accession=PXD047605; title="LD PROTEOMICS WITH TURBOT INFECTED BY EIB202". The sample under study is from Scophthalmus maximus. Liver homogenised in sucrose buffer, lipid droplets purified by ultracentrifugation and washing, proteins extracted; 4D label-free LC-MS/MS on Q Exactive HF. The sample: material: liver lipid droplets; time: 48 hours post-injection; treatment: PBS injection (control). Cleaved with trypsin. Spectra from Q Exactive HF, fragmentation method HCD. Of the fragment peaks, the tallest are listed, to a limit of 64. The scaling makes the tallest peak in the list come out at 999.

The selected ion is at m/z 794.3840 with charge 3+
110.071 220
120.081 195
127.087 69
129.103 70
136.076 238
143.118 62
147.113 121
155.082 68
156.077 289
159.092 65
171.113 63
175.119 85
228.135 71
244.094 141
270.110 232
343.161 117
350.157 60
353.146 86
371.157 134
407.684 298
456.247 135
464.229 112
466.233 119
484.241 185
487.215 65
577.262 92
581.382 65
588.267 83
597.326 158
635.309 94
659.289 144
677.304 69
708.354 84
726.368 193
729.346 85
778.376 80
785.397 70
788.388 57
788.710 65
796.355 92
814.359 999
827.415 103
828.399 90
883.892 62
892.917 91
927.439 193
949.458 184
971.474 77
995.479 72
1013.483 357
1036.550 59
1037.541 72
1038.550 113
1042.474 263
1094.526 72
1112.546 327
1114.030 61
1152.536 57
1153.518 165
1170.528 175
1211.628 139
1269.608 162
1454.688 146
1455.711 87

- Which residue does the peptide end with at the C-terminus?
  Histidine, written H.

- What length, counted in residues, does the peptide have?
  A total of 22 residues.

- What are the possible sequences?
  - PGDTILETGEVVQDLPETHGHH	99%

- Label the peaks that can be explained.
  m/z 156.077: y1
m/z 350.157: y3
m/z 487.215: y4
m/z 588.267: y5
m/z 814.359: y7
m/z 407.684: y7²⁺
m/z 927.439: y8
m/z 464.229: y8²⁺
m/z 1042.474: y9
m/z 1170.528: y10
m/z 1269.608: y11
m/z 635.309: y11²⁺
m/z 828.399: y15²⁺
m/z 892.917: y16²⁺
m/z 949.458: y17²⁺
m/z 1114.030: y20²⁺
m/z 155.082: b2
m/z 270.110: b3
m/z 371.157: b4
m/z 484.241: b5
m/z 597.326: b6
m/z 726.368: b7
m/z 827.415: b8
m/z 1013.483: b10
m/z 1112.546: b11
m/z 1211.628: b12
m/z 1454.688: b14
m/z 796.355: y7-H2O
m/z 1152.536: y10-H2O
m/z 1153.518: y10-NH3
m/z 577.262: y10-NH3²⁺
m/z 353.146: b4-H2O
m/z 466.233: b5-H2O
m/z 708.354: b7-H2O
m/z 995.479: b10-H2O
m/z 1094.526: b11-H2O
m/z 127.087: a2
m/z 343.161: a4
m/z 456.247: a5
m/z 788.388: precursor-H2O³⁺
m/z 788.710: precursor-NH3³⁺
m/z 228.135: VQ internal
m/z 244.094: QD internal
m/z 659.289: PETHGH internal
m/z 110.071: imm H

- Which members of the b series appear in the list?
  b2, b3, b4, b5, b6, b7, b8, b10, b11, b12 and b14.